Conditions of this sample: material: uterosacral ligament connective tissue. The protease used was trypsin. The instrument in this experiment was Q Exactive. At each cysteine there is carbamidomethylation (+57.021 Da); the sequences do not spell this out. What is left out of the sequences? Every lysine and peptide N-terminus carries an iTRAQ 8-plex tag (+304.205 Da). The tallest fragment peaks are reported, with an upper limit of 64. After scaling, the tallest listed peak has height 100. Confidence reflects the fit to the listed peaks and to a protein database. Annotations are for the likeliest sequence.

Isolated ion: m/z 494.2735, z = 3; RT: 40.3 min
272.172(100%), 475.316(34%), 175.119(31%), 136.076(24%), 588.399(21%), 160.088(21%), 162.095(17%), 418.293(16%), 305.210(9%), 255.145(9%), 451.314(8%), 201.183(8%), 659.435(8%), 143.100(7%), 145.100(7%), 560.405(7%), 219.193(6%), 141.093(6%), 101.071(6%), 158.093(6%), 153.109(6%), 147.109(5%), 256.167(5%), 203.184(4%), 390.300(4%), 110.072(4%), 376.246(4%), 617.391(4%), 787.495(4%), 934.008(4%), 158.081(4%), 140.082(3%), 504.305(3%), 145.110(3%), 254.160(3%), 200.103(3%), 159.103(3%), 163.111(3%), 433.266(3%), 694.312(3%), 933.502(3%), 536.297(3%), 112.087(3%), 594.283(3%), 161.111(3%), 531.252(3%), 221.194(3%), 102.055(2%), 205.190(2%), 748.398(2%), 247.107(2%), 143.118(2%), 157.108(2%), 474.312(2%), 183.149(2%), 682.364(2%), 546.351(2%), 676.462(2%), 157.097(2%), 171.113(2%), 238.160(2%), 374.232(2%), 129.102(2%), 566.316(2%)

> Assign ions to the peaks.
- 101.071: Q immonium
- 112.087: R-NH3 immonium
- 136.076: Y immonium
- 143.118: int(GL-CO)
- 157.108: y_1-H2O+
- 158.093: y_1-NH3+
- 171.113: int(GL)
- 175.119: y_1+
- 200.103: int(AQ)
- 254.160: y_2-H2O+
- 255.145: y_2-NH3+
- 272.172: y_2+
- 305.210: intact tag
- 390.300: a_1+
- 418.293: b_1+
- 475.316: b_2+
- 531.252: y_5+
- 560.405: a_3+
- 588.399: b_3+
- 659.435: b_4+
- 694.312: y_6+
- 787.495: b_5+

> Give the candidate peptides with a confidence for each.
IGLAQYSGDPR
Probability: 99%